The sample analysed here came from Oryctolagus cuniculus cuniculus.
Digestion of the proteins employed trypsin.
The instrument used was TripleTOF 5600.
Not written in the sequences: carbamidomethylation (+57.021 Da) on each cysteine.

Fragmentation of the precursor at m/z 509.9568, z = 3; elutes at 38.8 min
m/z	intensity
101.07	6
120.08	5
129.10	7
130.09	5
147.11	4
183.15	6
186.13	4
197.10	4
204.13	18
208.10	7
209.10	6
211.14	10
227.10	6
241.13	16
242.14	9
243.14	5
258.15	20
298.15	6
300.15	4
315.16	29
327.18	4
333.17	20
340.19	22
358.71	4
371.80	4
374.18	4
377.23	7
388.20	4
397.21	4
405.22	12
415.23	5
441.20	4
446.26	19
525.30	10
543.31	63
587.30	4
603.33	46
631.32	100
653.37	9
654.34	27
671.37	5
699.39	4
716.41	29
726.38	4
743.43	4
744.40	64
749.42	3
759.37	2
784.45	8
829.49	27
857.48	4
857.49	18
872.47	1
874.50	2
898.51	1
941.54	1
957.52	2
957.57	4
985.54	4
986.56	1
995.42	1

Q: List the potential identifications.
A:
* TRFPELLQPLEGK	0.99

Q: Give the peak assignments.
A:
631.32  b5+
744.40  b6+
543.31  y5+
603.33  a5+
716.41  a6+
315.16  y3-H2O+
829.49  a7+
654.34  y6-NH3+
340.19  internal-PEL
333.17  y3+
258.15  b2+
446.26  y4+
204.13  y2+
857.49  b7+
241.13  b2-NH3+
405.22  b3+
211.14  internal-PL
525.30  y5-H2O+
653.37  y6-H2O+
784.45  y7+
129.10  y1-H2O+
377.23  a3+
101.07  imm Q
227.10  internal-PE
243.14  internal-EL
120.08  imm F
130.09  y1-NH3+
671.37  y6+
397.21  internal-PLEG
147.11  y1+
388.20  b3-NH3+
985.54  b8+

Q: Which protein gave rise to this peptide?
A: Maestro heat like repeat family member 2B (MROH2B, G1U8H3), residues 551 to 563.

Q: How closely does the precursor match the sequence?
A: The expected m/z is 509.9558, making the error +1.9 ppm.